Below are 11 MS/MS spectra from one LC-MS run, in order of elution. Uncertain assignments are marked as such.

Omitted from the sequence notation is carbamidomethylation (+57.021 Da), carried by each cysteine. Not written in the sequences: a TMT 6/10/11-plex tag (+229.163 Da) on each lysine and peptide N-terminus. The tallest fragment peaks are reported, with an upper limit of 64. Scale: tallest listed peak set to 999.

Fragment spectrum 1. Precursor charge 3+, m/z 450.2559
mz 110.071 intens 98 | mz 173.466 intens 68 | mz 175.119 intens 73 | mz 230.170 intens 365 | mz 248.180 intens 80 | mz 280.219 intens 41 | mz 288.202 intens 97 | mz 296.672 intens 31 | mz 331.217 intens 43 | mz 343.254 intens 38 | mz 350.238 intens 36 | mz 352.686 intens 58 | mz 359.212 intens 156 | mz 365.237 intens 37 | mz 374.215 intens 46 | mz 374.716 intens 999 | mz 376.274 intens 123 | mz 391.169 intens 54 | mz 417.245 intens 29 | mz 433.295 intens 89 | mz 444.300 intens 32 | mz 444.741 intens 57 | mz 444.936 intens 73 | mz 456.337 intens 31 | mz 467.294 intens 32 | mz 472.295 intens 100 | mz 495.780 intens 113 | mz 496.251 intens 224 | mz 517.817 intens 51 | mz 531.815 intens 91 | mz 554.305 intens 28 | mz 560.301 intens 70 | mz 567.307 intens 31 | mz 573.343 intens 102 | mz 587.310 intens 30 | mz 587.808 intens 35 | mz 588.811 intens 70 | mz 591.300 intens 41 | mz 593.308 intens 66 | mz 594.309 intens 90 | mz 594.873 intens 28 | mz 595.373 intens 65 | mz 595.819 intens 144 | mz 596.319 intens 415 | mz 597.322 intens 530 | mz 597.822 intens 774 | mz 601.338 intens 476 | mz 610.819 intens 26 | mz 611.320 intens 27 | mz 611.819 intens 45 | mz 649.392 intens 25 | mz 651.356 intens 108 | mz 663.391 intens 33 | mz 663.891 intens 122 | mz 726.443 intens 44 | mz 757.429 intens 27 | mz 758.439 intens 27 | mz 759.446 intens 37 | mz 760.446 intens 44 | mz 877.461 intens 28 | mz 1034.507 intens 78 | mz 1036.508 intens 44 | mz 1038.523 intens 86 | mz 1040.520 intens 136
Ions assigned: -
Peptide: unknown

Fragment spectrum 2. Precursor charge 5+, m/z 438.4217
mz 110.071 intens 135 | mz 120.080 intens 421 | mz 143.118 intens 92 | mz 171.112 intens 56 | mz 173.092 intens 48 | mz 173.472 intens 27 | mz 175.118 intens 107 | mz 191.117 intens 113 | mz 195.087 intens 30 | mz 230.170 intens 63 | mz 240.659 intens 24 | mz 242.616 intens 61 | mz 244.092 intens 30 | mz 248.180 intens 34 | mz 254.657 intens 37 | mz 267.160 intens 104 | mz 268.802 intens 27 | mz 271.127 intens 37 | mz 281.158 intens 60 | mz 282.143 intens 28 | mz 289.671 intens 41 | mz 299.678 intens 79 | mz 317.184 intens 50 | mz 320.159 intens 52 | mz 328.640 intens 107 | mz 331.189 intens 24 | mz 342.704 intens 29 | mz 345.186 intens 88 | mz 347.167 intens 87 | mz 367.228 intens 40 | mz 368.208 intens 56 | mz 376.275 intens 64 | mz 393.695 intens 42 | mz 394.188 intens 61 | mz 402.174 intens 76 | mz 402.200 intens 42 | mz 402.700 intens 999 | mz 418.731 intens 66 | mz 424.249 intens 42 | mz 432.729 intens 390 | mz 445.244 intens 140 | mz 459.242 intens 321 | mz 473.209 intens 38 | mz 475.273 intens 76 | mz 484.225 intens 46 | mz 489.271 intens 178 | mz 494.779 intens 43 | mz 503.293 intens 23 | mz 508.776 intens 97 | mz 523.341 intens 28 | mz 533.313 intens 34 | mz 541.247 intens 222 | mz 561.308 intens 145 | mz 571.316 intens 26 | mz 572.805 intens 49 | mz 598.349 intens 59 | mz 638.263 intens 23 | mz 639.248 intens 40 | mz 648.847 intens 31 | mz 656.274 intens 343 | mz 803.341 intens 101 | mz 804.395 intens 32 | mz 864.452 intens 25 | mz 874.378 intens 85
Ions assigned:
mz,ion
110.071,immonium H
120.080,immonium F
143.118,int(AV-CO)
171.112,int(AV)
175.118,y1
195.087,int(GH)
230.170,cleaved tag
242.616,y4++
244.092,int(QD)
268.802,b5+++
271.127,y5++
281.158,b3++
328.640,y6++
345.186,b4++
347.167,y3
367.228,b1
393.695,b5-H2O++
394.188,b5-NH3++
402.174,y7++
402.700,b5++
424.249,b2
459.242,b6++
484.225,y4
508.776,b7++
533.313,a3
541.247,y5
561.308,b3
572.805,b8++
638.263,y6-H2O
639.248,y6-NH3
648.847,b10-H2O++
656.274,y6
803.341,y7
804.395,b5
874.378,y8
Peptide: HGHQDLVQAVAFN(+0.98)GHGDR
ID confidence: 99%
Modifications: deamidation on N13
Error: -2.3 ppm
Cleavages seen: 15 of 17
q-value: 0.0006

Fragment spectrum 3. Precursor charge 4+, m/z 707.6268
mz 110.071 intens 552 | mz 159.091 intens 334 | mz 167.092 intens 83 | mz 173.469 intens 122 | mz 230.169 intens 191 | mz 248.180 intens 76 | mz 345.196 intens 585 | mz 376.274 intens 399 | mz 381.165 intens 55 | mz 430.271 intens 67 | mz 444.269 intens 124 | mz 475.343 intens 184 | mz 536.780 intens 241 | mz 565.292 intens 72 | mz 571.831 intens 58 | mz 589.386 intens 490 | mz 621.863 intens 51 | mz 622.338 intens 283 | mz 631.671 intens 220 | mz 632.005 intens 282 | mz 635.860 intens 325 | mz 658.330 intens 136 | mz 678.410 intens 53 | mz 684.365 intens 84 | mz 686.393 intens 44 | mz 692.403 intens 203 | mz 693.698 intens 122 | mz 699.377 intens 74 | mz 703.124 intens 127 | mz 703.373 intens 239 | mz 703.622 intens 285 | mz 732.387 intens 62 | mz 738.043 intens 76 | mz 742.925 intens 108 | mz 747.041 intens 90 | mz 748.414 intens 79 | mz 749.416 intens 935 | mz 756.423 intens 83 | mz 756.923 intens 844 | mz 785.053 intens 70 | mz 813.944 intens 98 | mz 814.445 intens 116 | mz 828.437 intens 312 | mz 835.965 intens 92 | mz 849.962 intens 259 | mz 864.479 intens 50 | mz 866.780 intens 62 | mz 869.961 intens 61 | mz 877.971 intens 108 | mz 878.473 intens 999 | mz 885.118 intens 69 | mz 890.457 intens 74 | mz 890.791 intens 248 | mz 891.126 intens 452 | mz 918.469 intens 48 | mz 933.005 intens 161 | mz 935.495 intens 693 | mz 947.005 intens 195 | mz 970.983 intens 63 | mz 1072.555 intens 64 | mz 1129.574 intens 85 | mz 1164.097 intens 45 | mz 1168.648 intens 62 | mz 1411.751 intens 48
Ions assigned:
mz,ion
110.071,immonium H
159.091,immonium W
230.169,cleaved tag
345.196,b1
376.274,y1
381.165,int(WGH)
444.269,b4++
475.343,y2
536.780,y6++
565.292,y7++
571.831,b7++
589.386,y3
631.671,b13+++
632.005,b13+++ 13C
635.860,b8++
658.330,y8++
692.403,b9++
693.698,b14+++
703.124,prec-H2O++++
703.373,prec-NH3++++
703.622,prec-NH3++++ 13C
732.387,y4-NH3
747.041,b15+++
748.414,b10-NH3++
749.416,y4
756.923,b10++
785.053,b16+++
828.437,y17+++
849.962,b11++
869.961,b12-NH3++
878.473,b12++
918.469,y5-NH3
935.495,y5
947.005,b13++
970.983,y14++
1072.555,y6
1129.574,y7
Peptide: N(+0.98)GKQPTGQLEWGHWCNVK
ID confidence: 98%
Modifications: deamidation on N1
Error: -2.2 ppm
Cleavages seen: 13 of 17
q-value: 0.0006

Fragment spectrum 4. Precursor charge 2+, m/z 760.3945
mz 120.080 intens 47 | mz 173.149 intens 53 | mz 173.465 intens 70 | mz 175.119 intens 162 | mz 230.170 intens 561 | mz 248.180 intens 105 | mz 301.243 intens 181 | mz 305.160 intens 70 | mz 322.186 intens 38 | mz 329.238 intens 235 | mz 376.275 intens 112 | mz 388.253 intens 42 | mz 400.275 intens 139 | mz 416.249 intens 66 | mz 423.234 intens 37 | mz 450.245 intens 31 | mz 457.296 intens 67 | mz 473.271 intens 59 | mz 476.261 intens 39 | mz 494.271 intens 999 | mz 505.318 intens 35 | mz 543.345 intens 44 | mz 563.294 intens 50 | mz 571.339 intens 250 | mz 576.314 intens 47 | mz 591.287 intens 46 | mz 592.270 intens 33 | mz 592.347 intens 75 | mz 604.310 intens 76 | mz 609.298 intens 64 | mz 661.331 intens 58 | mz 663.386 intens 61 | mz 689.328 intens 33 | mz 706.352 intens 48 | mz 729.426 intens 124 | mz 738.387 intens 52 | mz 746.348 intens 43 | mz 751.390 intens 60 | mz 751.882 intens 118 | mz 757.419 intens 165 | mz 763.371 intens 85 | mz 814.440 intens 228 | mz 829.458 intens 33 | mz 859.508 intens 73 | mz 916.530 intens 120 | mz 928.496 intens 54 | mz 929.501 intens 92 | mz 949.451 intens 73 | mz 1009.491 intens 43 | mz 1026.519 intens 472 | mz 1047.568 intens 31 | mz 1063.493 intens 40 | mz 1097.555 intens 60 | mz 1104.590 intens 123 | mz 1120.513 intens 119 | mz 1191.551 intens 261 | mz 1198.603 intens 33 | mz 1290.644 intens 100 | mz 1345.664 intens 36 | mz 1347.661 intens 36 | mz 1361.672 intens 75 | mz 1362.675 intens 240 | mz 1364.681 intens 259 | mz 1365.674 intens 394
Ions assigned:
mz,ion
120.080,immonium F
175.119,y1
230.170,cleaved tag
301.243,a1
305.160,y2-NH3
322.186,y2
329.238,b1
400.275,b2
423.234,y3
457.296,b3
476.261,y4-H2O
494.271,y4
543.345,a4
571.339,b4
591.287,y5-H2O
592.270,y5-NH3
609.298,y5
689.328,y6-NH3
706.352,y6
729.426,a5
746.348,y7-NH3
751.390,prec-H2O++
751.882,prec-NH3++
757.419,b5
763.371,y7
814.440,b6
949.451,y8
1009.491,b8-NH3
1026.519,b8
1063.493,y9
1097.555,b9
1120.513,y10
1191.551,y11
1198.603,b10
1345.664,b11
Peptide: VAGNWGPN(+0.98)ATFR
ID confidence: 99%
Modifications: deamidation on N8
Error: -2.5 ppm
Cleavages seen: 11 of 11
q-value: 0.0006

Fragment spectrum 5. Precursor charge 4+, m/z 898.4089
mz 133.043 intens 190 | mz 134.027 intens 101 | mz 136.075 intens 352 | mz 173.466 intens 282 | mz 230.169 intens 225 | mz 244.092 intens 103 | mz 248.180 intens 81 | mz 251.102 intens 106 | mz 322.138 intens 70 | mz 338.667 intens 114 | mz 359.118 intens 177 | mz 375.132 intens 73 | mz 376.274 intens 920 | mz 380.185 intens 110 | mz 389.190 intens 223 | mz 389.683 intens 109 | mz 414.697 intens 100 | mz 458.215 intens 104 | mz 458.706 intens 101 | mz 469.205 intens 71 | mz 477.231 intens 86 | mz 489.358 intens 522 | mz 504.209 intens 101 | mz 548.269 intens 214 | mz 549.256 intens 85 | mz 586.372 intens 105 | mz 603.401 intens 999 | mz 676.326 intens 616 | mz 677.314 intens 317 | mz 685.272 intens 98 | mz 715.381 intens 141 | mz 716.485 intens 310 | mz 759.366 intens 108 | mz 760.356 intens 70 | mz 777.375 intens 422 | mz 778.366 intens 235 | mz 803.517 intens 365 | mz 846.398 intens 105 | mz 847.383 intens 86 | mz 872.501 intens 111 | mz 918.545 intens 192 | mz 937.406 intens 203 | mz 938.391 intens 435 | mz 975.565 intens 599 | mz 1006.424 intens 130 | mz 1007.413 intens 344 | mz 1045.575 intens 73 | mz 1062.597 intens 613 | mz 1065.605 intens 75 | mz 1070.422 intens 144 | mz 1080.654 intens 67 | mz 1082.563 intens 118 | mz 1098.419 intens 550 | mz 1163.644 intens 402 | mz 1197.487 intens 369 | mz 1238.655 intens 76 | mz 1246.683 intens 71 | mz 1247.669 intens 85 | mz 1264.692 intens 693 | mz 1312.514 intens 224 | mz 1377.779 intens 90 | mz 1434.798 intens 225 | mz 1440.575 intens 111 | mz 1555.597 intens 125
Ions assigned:
mz,ion
133.043,immonium C(cam)
136.075,immonium Y
230.169,cleaved tag
244.092,int(DGA)
251.102,int(YS)
322.138,int(TYG)
359.118,int(DGAD)
375.132,int(CVD)
376.274,y1
477.231,b2
489.358,y2
548.269,b3
586.372,y3-NH3
603.401,y3
677.314,b4
716.485,y4
778.366,b5
803.517,y5
918.545,y6
938.391,b6
975.565,y7
1045.575,y8-NH3
1062.597,y8
1070.422,a7
1098.419,b7
1163.644,y9
1197.487,b8
1246.683,y10-H2O
1247.669,y10-NH3
1264.692,y10
1312.514,b9
1377.779,y11
1434.798,y12
1440.575,b11
1555.597,b12
Peptide: SCAQ(+0.98)TCCVDGADYSSTYGITTSGDSLNLK
ID confidence: 65%

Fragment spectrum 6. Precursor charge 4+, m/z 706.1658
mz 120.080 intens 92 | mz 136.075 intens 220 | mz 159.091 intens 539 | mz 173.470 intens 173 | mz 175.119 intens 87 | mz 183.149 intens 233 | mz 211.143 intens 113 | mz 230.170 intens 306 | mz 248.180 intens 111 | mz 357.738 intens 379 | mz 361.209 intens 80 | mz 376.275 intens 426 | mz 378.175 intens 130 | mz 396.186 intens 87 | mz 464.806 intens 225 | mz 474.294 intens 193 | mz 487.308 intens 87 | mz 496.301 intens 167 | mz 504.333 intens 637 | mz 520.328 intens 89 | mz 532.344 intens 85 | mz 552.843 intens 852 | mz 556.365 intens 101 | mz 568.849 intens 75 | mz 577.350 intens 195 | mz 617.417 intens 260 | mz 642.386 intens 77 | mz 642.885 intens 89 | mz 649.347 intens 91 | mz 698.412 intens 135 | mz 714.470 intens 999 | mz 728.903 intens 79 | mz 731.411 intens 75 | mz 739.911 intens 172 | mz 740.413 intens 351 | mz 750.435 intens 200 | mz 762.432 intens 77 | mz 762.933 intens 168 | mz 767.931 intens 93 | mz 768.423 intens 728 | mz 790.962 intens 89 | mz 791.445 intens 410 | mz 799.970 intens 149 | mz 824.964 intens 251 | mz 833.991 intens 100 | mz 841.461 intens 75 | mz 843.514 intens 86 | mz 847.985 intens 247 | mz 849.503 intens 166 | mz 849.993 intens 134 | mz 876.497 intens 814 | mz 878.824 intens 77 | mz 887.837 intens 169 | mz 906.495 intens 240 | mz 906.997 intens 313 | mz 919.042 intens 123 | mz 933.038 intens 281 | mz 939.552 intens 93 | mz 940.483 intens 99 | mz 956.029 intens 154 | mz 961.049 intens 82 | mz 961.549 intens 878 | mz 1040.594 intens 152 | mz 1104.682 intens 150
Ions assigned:
mz,ion
159.091,immonium W
183.149,int(IP-CO)
211.143,int(IP)
230.170,cleaved tag
357.738,y4++
361.209,b1
376.275,y1
464.806,b4++
474.294,b2
487.308,y2-NH3
504.333,y2
617.417,y3
698.412,b8++
714.470,y4
762.933,b9++
791.445,b10++
847.985,b11++
876.497,b12++
933.038,b13++
961.549,b14++
Peptide: MIPKPNQQEGLGIGWPIQK
ID confidence: 99%
Modifications: only the fixed ones
Error: +1.7 ppm
Cleavages seen: 14 of 18
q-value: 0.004
Termini: one end was not made by the enzyme

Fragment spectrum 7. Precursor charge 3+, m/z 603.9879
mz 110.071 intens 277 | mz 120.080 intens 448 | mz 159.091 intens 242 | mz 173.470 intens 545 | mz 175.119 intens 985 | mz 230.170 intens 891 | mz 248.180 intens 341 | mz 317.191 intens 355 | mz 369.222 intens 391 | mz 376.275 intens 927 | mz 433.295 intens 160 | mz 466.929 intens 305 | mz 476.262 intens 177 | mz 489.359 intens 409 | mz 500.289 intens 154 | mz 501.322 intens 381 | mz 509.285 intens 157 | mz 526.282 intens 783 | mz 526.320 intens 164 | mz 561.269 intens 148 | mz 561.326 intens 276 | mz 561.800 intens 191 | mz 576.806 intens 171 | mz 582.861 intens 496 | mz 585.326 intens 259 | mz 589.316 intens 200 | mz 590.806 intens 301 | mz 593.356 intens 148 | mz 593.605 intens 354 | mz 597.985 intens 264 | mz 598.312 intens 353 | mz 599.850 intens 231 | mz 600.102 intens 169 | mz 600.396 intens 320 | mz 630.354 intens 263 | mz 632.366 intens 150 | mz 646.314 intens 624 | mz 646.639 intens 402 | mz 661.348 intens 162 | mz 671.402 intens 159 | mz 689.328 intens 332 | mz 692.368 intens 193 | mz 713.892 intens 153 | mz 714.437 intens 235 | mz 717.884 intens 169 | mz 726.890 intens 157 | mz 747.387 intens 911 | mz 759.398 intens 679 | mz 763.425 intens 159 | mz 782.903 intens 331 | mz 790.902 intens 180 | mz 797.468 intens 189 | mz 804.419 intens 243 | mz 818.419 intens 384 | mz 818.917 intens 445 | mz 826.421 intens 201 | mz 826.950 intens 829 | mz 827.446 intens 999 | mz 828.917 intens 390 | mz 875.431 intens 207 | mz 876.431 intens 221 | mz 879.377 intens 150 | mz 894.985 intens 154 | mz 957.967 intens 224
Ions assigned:
mz,ion
175.119,y1
230.170,cleaved tag
317.191,y3
501.322,b3
597.985,prec-H2O+++
598.312,prec-NH3+++
600.396,b4
630.354,y6
646.314,y12-H2O++
714.437,b5
747.387,y14++
759.398,y7
797.468,b6-H2O
879.377,y8-NH3
Peptide: SIAVNTVDEALEAAR plus a sodium ion in place of a proton (+21.982 Da), site not determined
ID confidence: 90%

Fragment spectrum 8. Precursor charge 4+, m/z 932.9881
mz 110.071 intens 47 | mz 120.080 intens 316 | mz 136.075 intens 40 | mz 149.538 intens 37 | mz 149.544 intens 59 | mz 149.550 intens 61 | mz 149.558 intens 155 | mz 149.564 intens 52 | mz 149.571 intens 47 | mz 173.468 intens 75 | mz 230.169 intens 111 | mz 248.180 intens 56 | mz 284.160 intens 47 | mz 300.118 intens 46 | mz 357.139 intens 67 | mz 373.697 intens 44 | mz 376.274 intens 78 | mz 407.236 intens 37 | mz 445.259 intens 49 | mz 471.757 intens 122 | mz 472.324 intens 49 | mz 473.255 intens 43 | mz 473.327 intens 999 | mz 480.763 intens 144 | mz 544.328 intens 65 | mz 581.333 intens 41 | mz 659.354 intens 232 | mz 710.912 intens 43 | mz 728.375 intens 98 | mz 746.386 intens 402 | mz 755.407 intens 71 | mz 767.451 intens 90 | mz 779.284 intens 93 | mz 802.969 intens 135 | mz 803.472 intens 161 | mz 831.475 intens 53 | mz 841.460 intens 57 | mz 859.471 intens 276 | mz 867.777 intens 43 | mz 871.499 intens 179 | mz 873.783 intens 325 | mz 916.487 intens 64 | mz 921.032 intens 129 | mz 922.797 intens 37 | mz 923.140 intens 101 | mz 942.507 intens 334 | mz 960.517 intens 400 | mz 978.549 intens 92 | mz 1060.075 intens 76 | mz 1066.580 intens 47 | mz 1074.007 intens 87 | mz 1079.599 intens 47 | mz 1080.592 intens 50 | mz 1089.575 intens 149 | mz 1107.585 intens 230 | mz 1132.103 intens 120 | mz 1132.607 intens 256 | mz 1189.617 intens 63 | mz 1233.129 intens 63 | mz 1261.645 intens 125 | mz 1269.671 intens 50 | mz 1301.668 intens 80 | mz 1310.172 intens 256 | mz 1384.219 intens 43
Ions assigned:
mz,ion
110.071,immonium H
120.080,immonium F
136.075,immonium Y
230.169,cleaved tag
357.139,int(PGSD)
376.274,y1
445.259,b2
473.327,y2
544.328,b3
581.333,y13+++
659.354,b4
710.912,y10++
728.375,b5-H2O
746.386,b5
767.451,y11++
802.969,y12++
803.472,y12++ 13C
831.475,a6
841.460,b6-H2O
859.471,b6
871.499,y13++
873.783,y22+++
921.032,y14++
922.797,y23+++
923.140,y23+++ 13C
942.507,b7-H2O
960.517,b7
978.549,y15++
1060.075,y16++
1066.580,y7
1089.575,b8-H2O
1107.585,b8
1132.103,y18++
1132.607,y18++ 13C
1189.617,y19++
1233.129,y20++
1301.668,y22-NH3++
1310.172,y22++
Peptide: SQVDSITFPGSDGSYDVHALVVRPSFFDPK as its M+3 isotope
ID confidence: 99%
Modifications: only the fixed ones
Cleavages seen: 20 of 29
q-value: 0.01

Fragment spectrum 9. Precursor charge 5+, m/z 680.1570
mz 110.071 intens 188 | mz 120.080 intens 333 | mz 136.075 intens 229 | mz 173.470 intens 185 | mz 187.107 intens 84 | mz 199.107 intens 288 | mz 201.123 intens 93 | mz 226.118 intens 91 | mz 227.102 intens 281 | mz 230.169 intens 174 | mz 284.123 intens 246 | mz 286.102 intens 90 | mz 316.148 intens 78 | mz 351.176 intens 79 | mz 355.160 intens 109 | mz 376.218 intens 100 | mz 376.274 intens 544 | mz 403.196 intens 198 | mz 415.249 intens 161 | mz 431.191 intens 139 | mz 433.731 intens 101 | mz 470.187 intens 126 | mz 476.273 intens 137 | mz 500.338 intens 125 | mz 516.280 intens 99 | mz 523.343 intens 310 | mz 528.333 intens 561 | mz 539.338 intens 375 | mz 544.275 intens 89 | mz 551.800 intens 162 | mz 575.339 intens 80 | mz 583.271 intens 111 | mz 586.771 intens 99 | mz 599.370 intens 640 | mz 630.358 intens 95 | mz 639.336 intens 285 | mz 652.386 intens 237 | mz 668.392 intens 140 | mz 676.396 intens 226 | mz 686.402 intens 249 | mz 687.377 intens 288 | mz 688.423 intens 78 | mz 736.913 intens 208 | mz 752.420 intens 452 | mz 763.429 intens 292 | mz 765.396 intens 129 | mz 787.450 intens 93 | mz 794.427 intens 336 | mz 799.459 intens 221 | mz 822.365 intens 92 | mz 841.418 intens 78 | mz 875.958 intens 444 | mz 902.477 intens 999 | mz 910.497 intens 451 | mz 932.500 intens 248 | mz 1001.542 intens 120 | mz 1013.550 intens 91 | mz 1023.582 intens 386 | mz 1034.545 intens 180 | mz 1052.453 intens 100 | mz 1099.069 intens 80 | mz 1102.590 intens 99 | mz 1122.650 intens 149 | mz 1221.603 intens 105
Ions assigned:
mz,ion
110.071,immonium H
120.080,immonium F
136.075,immonium Y
199.107,int(TP)
201.123,int(VT)
227.102,int(PE)
230.169,cleaved tag
284.123,int(PEG)
316.148,int(TDV)
351.176,int(VGGH)
376.274,y1
415.249,b3
431.191,int(PEGF)
500.338,a4
528.333,b4
539.338,y2
544.275,int(PEGFL)
599.370,b5
630.358,y8++
668.392,b6-H2O
676.396,y3
686.402,b6
687.377,y10++
736.913,y11++
763.429,y4
765.396,y18+++
787.450,b7
794.427,y12++
875.958,y13++
902.477,b8
910.497,y5
932.500,y14++
1001.542,b9
1023.582,y6
1034.545,y16++
1099.069,y17++
1102.590,b10
1122.650,y7
Peptide: AGGLASTDVTPEGFLYDVGGHVIFSHYK as its M+1 isotope
ID confidence: 99%
Modifications: only the fixed ones
Cleavages seen: 23 of 27
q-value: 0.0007

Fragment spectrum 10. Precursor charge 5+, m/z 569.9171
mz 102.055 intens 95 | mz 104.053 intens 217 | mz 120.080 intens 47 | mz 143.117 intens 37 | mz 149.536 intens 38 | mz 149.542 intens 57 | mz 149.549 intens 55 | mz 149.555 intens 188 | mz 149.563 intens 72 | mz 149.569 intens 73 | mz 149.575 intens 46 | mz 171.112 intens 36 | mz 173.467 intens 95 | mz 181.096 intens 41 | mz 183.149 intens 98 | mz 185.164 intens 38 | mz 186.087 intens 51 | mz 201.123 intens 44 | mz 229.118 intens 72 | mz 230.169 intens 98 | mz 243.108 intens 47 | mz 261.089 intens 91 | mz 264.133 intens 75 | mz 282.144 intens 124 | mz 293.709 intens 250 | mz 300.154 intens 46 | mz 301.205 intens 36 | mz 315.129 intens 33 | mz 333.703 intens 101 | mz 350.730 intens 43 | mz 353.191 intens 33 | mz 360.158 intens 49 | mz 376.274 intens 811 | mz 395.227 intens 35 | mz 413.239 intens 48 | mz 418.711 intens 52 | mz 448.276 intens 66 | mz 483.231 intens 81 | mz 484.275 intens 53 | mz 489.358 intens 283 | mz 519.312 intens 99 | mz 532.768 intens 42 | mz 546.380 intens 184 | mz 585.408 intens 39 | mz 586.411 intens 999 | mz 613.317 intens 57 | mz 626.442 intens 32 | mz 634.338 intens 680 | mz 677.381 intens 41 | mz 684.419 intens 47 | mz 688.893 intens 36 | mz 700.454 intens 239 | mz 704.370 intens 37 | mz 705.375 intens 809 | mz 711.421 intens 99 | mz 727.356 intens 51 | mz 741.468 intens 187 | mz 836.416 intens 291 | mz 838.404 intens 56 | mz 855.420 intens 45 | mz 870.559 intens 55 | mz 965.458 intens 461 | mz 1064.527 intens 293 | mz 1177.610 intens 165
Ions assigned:
mz,ion
102.055,immonium E
104.053,immonium M
120.080,immonium F
143.117,int(GL-CO)
171.112,int(GL)
186.087,int(NA)
201.123,int(EV-CO)
229.118,int(EV)
230.169,cleaved tag
243.108,int(NAG)
261.089,int(ME)
282.144,int(PTT-H2O)
293.709,y3++
300.154,int(PTT)
301.205,b1
315.129,int(AEN)
350.730,y4++
360.158,int(MEV)
376.274,y1
413.239,int(IPTT)
448.276,b2
484.275,int(PTTLA)
489.358,y2
519.312,b3
586.411,y3
613.317,int(PTTLAE)
634.338,b4
677.381,a5
700.454,y4
705.375,b5
836.416,b6
870.559,y6
965.458,b7
1064.527,b8
1177.610,b9
Peptide: AFADAMEVIPTTLAENAGLNPIK as its M+1 isotope
ID confidence: 98%
Modifications: only the fixed ones
Cleavages seen: 14 of 22
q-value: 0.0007

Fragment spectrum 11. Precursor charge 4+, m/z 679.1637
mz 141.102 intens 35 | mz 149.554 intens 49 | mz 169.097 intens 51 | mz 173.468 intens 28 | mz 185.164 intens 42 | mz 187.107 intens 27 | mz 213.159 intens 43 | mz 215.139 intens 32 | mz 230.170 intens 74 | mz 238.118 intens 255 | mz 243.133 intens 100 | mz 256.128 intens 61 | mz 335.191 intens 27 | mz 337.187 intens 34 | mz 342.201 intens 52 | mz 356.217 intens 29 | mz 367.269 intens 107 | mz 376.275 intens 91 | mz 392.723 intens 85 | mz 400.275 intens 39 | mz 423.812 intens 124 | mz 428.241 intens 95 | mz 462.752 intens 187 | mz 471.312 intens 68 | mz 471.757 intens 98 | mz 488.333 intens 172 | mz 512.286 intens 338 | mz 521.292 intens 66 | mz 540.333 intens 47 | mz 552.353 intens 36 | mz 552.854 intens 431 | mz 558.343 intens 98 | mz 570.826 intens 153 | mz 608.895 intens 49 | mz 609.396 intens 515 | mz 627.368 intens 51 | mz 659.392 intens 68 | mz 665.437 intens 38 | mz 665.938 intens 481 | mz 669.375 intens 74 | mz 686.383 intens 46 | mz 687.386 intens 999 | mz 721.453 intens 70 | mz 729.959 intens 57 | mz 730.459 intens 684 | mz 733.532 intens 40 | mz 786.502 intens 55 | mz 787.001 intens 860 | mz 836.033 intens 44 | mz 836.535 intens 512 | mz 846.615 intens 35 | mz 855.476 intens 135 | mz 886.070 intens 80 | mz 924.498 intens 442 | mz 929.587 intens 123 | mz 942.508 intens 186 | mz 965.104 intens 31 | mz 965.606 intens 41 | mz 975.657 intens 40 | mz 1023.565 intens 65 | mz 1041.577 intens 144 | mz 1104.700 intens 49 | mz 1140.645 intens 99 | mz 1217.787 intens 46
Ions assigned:
mz,ion
141.102,int(PA-CO)
169.097,int(PA)
185.164,int(VI-CO)
187.107,int(SV)
213.159,int(VI)
215.139,int(IE-CO)
230.170,cleaved tag
238.118,int(PAS-H2O)
243.133,int(IE)
256.128,int(PAS)
342.201,int(VIE)
356.217,int(IEI)
367.269,y2++
376.275,y1
400.275,b2
423.812,y3++
471.312,b3
488.333,y4++
540.333,b4-H2O
552.854,y5++
558.343,b4
609.396,y6++
659.392,a5
665.938,y7++
669.375,b5-H2O
687.386,b5
721.453,y8-H2O++
730.459,y8++
733.532,y2
787.001,y9++
836.535,y10++
846.615,y3
855.476,b7
886.070,y11++
924.498,b8-H2O
929.587,y12++
942.508,b8
965.104,y13++
965.606,y13++ 13C
975.657,y4
1023.565,b9-H2O
1041.577,b9
1104.700,y5
1140.645,b10
1217.787,y6
Peptide: AVASEPASVVIEILEELKK as its M+1 isotope
ID confidence: 99%
Modifications: only the fixed ones
Cleavages seen: 17 of 18
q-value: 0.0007

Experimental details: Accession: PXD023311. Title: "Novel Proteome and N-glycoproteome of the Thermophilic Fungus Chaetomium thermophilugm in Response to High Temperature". Organism: Thermochaetoides thermophila. Enzyme used for proteolysis: trypsin. Data were collected with HCD fragmentation on Q Exactive Plus.